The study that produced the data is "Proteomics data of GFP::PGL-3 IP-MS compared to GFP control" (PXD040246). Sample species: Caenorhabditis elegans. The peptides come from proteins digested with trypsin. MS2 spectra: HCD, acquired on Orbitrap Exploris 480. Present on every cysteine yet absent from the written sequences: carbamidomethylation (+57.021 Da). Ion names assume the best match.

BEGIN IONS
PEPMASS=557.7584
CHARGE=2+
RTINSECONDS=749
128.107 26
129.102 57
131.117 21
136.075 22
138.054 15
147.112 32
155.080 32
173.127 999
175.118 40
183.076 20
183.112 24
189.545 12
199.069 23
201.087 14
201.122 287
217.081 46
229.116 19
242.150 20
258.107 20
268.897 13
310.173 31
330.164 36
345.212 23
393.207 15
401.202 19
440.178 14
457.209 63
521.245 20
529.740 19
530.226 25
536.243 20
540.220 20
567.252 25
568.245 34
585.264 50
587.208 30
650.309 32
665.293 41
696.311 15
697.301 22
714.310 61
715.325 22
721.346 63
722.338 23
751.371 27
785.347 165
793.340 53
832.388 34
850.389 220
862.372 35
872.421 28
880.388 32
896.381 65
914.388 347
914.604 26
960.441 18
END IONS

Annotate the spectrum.
147.11 [y1+ +K], 310.17 [y2+ +Y], 457.21 [y3+ +M[+15.9949]], 585.26 [y4+ +Q], 714.31 [y5+ +E], 785.35 [y6+ +A], 914.39 [y7+ +E], 201.12 [b2+ +TV], 330.16 [b3+ +E], 401.20 [b4+ +A], 129.10 [y1-H2O+], 440.18 [y3-NH3+], 568.25 [y4-NH3+], 650.31 [y5-CH4SO+], 721.35 [y6-CH4SO+], 850.39 [y7-CH4SO+], 896.38 [y7-H2O+], 183.11 [b2-H2O+], 173.13 [a2+], 183.08 [internal-EA-H2O], 201.09 [internal-EA], 229.12 [internal-VE], 258.11 [internal-EQ], 136.08 [immonium Y]

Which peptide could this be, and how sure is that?
TVEAEQM[+15.9949]YK
Estimated confidence: 0.99

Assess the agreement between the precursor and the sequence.
We calculate m/z 557.7579, so the error is +0.9 ppm.

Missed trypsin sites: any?
Count: 0.